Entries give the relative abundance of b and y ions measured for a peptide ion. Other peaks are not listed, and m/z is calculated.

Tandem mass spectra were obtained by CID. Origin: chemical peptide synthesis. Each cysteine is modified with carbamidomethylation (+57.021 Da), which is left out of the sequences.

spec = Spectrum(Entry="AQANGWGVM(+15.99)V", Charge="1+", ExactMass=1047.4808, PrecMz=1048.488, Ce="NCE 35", peakList=[
    (364.190, 5.5, "y(3)"),
    (385.183, 3.3, "b(4)"),
    (421.212, 15.2, "y(4)"),
    (442.204, 2.4, "b(5)"),
    (607.291, 53.5, "y(5)"),
    (628.284, 56.2, "b(6)"),
    (664.312, 55.6, "y(6)"),
    (685.305, 14.7, "b(7)"),
    (778.355, 50.7, "y(7)"),
    (784.374, 100.0, "b(8)"),
    (849.392, 92.4, "y(8)"),
    (931.409, 69.0, "b(9)"),
    (977.451, 4.5, "y(9)")
])

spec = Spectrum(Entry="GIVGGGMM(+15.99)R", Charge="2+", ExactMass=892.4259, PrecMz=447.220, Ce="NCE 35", peakList=[
    (171.113, 11.4, "b(2)"),
    (175.119, 1.1, "y(1)"),
    (270.181, 14.8, "b(3)"),
    (284.123, 0.4, "y(5)++"),
    (312.633, 0.7, "y(6)++"),
    (322.154, 2.1, "y(2)"),
    (327.203, 7.8, "b(4)"),
    (362.167, 100.0, "y(7)++"),
    (384.224, 3.8, "b(5)"),
    (418.710, 0.4, "y(8)++"),
    (441.246, 0.2, "b(6)"),
    (453.195, 1.3, "y(3)"),
    (510.216, 6.6, "y(4)"),
    (567.238, 22.9, "y(5)"),
    (572.286, 1.3, "b(7)"),
    (624.259, 63.6, "y(6)"),
    (719.321, 1.6, "b(8)"),
    (723.328, 27.5, "y(7)")
])

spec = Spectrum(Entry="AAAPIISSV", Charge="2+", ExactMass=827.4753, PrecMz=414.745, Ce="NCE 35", peakList=[
    (118.086, 0.4, "y(1)"),
    (143.081, 2.5, "b(2)"),
    (205.118, 3.4, "y(2)"),
    (214.119, 3.1, "b(3)"),
    (292.150, 51.4, "y(3)"),
    (311.171, 1.0, "b(4)"),
    (405.234, 49.0, "y(4)"),
    (424.255, 16.1, "b(5)"),
    (518.318, 1.5, "y(5)"),
    (537.340, 100.0, "b(6)"),
    (615.371, 11.8, "y(6)"),
    (624.372, 6.4, "b(7)"),
    (686.408, 2.7, "y(7)"),
    (711.404, 10.2, "b(8)"),
    (757.445, 0.1, "y(8)")
])

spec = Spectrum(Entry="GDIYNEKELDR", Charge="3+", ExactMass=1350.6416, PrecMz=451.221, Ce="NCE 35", peakList=[
    (173.056, 12.5, "b(2)"),
    (175.119, 2.2, "y(1)"),
    (202.119, 1.2, "y(3)++"),
    (266.640, 0.8, "y(4)++"),
    (286.140, 14.1, "b(3)"),
    (290.146, 3.6, "y(2)"),
    (330.687, 2.5, "y(5)++"),
    (395.209, 2.8, "y(6)++"),
    (403.230, 13.5, "y(3)"),
    (410.695, 1.1, "b(7)++"),
    (452.230, 4.9, "y(7)++"),
    (475.217, 2.5, "b(8)++"),
    (532.273, 10.0, "y(4)"),
    (533.762, 100.0, "y(8)++"),
    (563.246, 0.6, "b(5)"),
    (589.272, 7.3, "b(10)++"),
    (590.304, 87.5, "y(9)++"),
    (647.817, 0.6, "y(10)++"),
    (660.367, 3.1, "y(5)"),
    (692.289, 0.4, "b(6)"),
    (789.410, 0.1, "y(6)"),
    (820.384, 0.3, "b(7)"),
    (949.426, 0.1, "b(8)")
])

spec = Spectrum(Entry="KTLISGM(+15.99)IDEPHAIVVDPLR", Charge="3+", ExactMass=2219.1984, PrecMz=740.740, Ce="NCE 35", peakList=[
    (230.150, 0.4, "b(2)"),
    (250.645, 1.4, "y(4)++"),
    (272.179, 1.0, "b(5)++"),
    (288.203, 1.3, "y(2)"),
    (300.179, 0.2, "y(5)++"),
    (300.689, 0.6, "b(6)++"),
    (343.234, 2.2, "b(3)"),
    (374.207, 1.0, "b(7)++"),
    (385.256, 65.3, "y(3)"),
    (406.255, 1.1, "y(7)++"),
    (441.774, 1.0, "y(8)++"),
    (456.318, 3.3, "b(4)"),
    (488.263, 0.4, "b(9)++"),
    (500.283, 5.5, "y(4)"),
    (510.303, 10.4, "y(9)++"),
    (543.350, 5.5, "b(5)"),
    (558.830, 6.3, "y(10)++"),
    (599.351, 9.9, "y(5)"),
    (600.372, 5.6, "b(6)"),
    (601.310, 4.0, "b(11)++"),
    (623.351, 14.9, "y(11)++"),
    (669.840, 7.5, "b(12)++"),
    (680.865, 6.4, "y(12)++"),
    (698.420, 22.5, "y(6)"),
    (705.358, 25.0, "b(13)++"),
    (747.407, 4.4, "b(7)"),
    (761.900, 14.1, "b(14)++"),
    (810.924, 0.5, "y(14)++"),
    (811.435, 24.0, "b(15)++"),
    (811.504, 24.0, "y(7)"),
    (839.435, 15.2, "y(15)++"),
    (860.491, 6.1, "b(8)"),
    (860.969, 6.1, "b(16)++"),
    (882.541, 21.6, "y(8)"),
    (882.951, 21.6, "y(16)++"),
    (918.482, 100.0, "b(17)++"),
    (967.009, 4.7, "b(18)++"),
    (975.518, 17.5, "b(9)"),
    (996.035, 9.9, "y(18)++"),
    (1019.600, 3.1, "y(9)"),
    (1023.551, 2.3, "b(19)++"),
    (1046.559, 20.4, "y(19)++"),
    (1104.561, 17.7, "b(10)"),
    (1116.652, 7.2, "y(10)"),
    (1245.695, 2.3, "y(11)"),
    (1360.722, 1.0, "y(12)"),
    (1409.709, 0.4, "b(13)")
])

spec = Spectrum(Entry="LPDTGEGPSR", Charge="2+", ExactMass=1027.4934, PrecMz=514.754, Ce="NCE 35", peakList=[
    (175.119, 0.6, "y(1)"),
    (211.144, 3.2, "b(2)"),
    (262.151, 0.2, "y(2)"),
    (273.138, 0.1, "y(5)++"),
    (301.648, 0.1, "y(6)++"),
    (326.171, 4.4, "b(3)"),
    (352.172, 0.2, "y(7)++"),
    (359.204, 2.9, "y(3)"),
    (409.686, 1.3, "y(8)++"),
    (416.225, 16.1, "y(4)"),
    (427.219, 3.8, "b(4)"),
    (458.212, 100.0, "y(9)++"),
    (484.240, 1.4, "b(5)"),
    (545.268, 4.7, "y(5)"),
    (602.289, 16.0, "y(6)"),
    (613.283, 4.7, "b(6)"),
    (670.304, 0.6, "b(7)"),
    (703.337, 15.9, "y(7)"),
    (767.357, 0.2, "b(8)"),
    (818.364, 21.9, "y(8)"),
    (854.389, 0.5, "b(9)"),
    (915.417, 7.7, "y(9)")
])

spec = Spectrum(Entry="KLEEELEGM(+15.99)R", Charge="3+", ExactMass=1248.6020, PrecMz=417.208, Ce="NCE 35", peakList=[
    (161.581, 0.1, "y(2)++"),
    (175.119, 7.9, "y(1)"),
    (186.118, 0.6, "b(3)++"),
    (190.092, 3.8, "y(3)++"),
    (242.186, 3.1, "b(2)"),
    (254.613, 19.8, "y(4)++"),
    (311.155, 25.9, "y(5)++"),
    (315.161, 9.5, "b(5)++"),
    (322.154, 3.7, "y(2)"),
    (371.703, 55.7, "b(6)++"),
    (379.176, 100.0, "y(3)"),
    (436.224, 61.9, "b(7)++"),
    (440.197, 3.3, "y(7)++"),
    (464.735, 5.2, "b(8)++"),
    (500.271, 13.0, "b(4)"),
    (504.719, 3.4, "y(8)++"),
    (508.218, 84.0, "y(4)"),
    (538.252, 4.7, "b(9)++"),
    (561.261, 2.8, "y(9)++"),
    (621.302, 5.8, "y(5)"),
    (629.314, 78.0, "b(5)"),
    (742.398, 31.9, "b(6)"),
    (871.441, 2.4, "b(7)"),
    (879.388, 0.1, "y(7)")
])